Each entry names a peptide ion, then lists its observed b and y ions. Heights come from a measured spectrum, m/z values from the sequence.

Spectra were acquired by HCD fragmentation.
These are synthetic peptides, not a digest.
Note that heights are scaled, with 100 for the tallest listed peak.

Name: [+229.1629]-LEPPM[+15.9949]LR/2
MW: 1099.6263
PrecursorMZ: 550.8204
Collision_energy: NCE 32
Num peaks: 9
175.119 45 y1
288.203 7 y2
343.254 29 b1
472.297 100 b2
569.350 17 b3
629.344 44 y5
758.387 11 y6
813.438 16 b5
926.522 10 b6

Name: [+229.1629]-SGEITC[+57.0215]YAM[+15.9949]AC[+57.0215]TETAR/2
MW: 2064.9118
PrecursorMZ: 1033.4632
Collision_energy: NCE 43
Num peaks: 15
175.119 44 y1
246.156 14 y2
317.202 21 b1
347.204 21 y3
374.224 16 b2
476.246 14 y4
503.266 100 b3
577.294 15 y5
616.350 35 b4
717.398 26 b5
737.325 7 y6
808.362 11 y7
877.429 29 b6
1040.492 12 b7
1111.529 14 b8

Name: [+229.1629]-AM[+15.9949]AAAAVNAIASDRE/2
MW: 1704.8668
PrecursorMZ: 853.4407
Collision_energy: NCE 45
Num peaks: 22
148.060 1 y1
301.207 67 b1
304.162 100 y2
419.188 9 y3
448.243 9 b2
506.221 9 y4
519.280 9 b3
577.258 11 y5
590.317 9 b4
661.354 16 b5
690.342 7 y6
732.391 21 b6
761.379 6 y7
831.460 5 b7
875.422 5 y8
945.503 3 b8
974.490 4 y9
1016.540 2 b9
1045.527 6 y10
1116.564 7 y11
1187.601 6 y12
1258.639 11 y13

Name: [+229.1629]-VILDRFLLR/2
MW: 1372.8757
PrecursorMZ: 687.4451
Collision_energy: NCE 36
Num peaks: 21
175.119 69 y1
288.203 6 y2
329.239 38 b1
352.732 10 y5^2+
401.287 4 y3
413.771 6 b5^2+
442.323 19 b2
487.305 2 b6^2+
523.329 4 y8^2+
543.847 8 b7^2+
548.355 27 y4
555.407 10 b3
600.389 19 b8^2+
670.434 100 b4
704.457 50 y5
819.484 2 y6
826.535 4 b5
932.568 4 y7
1045.652 8 y8
1086.687 8 b7
1199.771 37 b8

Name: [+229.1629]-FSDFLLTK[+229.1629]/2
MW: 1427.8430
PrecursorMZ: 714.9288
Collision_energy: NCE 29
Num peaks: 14
376.276 24 y1
377.239 27 b1
464.271 9 b2
477.323 33 y2
579.298 100 b3
590.407 28 y3
703.492 19 y4
726.366 18 b4
839.450 23 b5
850.560 68 y5
952.534 20 b6
965.587 9 y6
1052.619 20 y7
1053.582 14 b7

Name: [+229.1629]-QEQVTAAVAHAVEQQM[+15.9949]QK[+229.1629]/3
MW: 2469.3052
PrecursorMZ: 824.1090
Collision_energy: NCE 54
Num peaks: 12
326.189 5 y3^2+
358.229 52 b1
376.276 18 y1
487.271 66 b2
615.330 100 b3
668.365 1 b11^2+
714.398 38 b4
815.446 29 b5
886.483 23 b6
957.520 19 b7
1056.589 4 b8
1127.626 2 b9

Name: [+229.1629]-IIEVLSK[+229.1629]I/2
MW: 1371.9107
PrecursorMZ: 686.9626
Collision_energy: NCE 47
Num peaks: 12
343.254 95 b1
456.338 37 b2
489.360 16 y2
576.392 35 y3
585.381 100 b3
684.449 36 b4
689.476 16 y4
788.544 8 y5
797.533 12 b5
884.565 3 b6
917.587 10 y6
1030.671 6 y7

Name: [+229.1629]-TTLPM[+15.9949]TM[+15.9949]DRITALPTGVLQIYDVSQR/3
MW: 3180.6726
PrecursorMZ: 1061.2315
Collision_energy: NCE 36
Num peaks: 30
175.119 27 y1
303.178 4 y2
331.218 23 b1
390.210 8 y3
432.266 35 b2
489.278 100 y4
545.350 69 b3
604.305 8 y5
738.396 8 y13^2+
767.368 15 y6
789.438 4 b5
797.413 4 b12^2+
853.955 8 b13^2+
880.452 12 y7
890.485 4 b6
981.516 8 b16^2+
1008.511 15 y8
1015.573 69 y18^2+
1031.050 4 b17^2+
1073.087 8 y19^2+
1121.595 15 y9
1146.604 12 y20^2+
1151.621 4 b19^2+
1220.663 8 y10
1277.685 15 y11
1378.733 4 y12
1440.258 4 b24^2+
1475.785 42 y13
1588.869 8 y14
1659.906 8 y15

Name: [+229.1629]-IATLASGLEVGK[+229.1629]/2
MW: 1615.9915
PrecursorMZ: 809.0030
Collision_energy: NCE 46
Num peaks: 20
343.254 100 b1
376.276 31 y1
414.291 87 b2
433.297 60 y2
515.339 98 b3
532.366 36 y3
628.423 41 b4
661.408 16 y4
699.460 28 b5
774.492 5 y5
786.492 13 b6
831.514 9 y6
843.514 19 b7
918.546 10 y7
956.598 8 b8
989.583 8 y8
1085.640 8 b9
1102.667 2 y9
1203.715 2 y10
1274.752 2 y11

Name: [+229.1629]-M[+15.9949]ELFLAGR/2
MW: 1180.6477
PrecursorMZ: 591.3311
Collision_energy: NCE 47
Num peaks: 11
175.119 100 y1
232.140 19 y2
303.178 18 y3
377.206 4 b1
416.262 14 y4
506.248 17 b2
563.330 19 y5
619.332 12 b3
676.414 35 y6
766.401 5 b4
805.457 28 y7